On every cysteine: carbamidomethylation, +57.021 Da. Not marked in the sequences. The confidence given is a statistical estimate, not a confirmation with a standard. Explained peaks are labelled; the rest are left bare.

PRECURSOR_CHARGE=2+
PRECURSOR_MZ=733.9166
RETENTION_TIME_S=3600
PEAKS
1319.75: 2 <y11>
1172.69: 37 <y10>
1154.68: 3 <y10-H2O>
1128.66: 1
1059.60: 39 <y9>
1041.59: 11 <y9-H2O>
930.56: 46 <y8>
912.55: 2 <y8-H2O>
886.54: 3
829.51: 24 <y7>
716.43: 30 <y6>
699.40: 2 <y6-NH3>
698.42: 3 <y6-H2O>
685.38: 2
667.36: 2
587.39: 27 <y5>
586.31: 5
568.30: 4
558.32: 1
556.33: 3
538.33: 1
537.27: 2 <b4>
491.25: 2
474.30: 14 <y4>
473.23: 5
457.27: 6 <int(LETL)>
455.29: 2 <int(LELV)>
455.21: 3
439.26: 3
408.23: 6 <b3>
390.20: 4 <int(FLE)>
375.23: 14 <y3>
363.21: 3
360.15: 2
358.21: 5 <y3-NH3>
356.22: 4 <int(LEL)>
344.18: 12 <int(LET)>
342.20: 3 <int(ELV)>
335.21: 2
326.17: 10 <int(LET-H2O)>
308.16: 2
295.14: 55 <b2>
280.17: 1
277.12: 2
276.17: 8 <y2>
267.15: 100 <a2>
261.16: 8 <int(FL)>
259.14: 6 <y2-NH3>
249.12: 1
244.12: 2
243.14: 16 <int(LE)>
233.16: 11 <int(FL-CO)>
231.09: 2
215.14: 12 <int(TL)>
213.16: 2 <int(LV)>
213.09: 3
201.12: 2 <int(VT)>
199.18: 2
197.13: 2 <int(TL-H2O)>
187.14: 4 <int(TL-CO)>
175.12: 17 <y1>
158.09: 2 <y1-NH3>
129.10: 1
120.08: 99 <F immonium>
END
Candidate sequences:
* FFLETLELVVTR (0.99)
Modifications: none; Elemental formula: C70H111N15O19; Theoretical neutral mass: 1465.8181 Da; Precursor mass error: +0.4 ppm; Bonds covered: 11 of 11; Precursor neutral mass: 1465.819 Da; Order not shown by the fragments: none

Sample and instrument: The sample: run type: standard. The data were collected using HCD fragmentation. These are synthetic peptides, not a digest.